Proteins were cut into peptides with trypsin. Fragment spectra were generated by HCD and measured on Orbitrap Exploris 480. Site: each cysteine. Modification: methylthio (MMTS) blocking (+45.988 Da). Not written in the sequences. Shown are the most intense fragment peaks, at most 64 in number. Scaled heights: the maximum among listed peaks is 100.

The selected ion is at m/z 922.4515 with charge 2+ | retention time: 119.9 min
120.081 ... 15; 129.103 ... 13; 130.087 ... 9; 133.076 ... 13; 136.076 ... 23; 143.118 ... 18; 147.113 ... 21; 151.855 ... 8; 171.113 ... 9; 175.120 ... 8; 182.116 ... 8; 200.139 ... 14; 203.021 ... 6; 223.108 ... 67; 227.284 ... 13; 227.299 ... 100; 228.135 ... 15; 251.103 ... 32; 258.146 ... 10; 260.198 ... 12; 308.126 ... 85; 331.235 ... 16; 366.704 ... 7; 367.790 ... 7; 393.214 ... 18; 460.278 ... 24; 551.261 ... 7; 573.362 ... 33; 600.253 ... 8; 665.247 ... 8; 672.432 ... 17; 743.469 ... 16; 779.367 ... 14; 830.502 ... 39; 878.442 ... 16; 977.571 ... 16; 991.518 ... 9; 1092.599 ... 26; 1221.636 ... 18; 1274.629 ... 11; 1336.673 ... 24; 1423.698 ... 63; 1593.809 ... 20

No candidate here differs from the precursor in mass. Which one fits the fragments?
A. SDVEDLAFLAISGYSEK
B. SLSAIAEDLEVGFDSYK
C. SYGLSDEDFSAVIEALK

Answer C: SYGLSDEDFSAVIEALK.

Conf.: very strong
Fragment annotation: 120.081 F immonium, 129.103 y1-H2O, 130.087 y1-NH3, 136.076 Y immonium, 143.118 GL-CO internal, 147.113 y1, 171.113 GL internal, 223.108 a2, 251.103 b2, 258.146 GLS internal, 260.198 y2, 308.126 b3, 331.235 y3, 460.278 y4, 573.362 y5, 672.432 y6, 743.469 y7, 830.502 y8, 977.571 y9, 1092.599 y10, 1221.636 y11, 1336.673 y12, 1423.698 y13, 1593.809 y15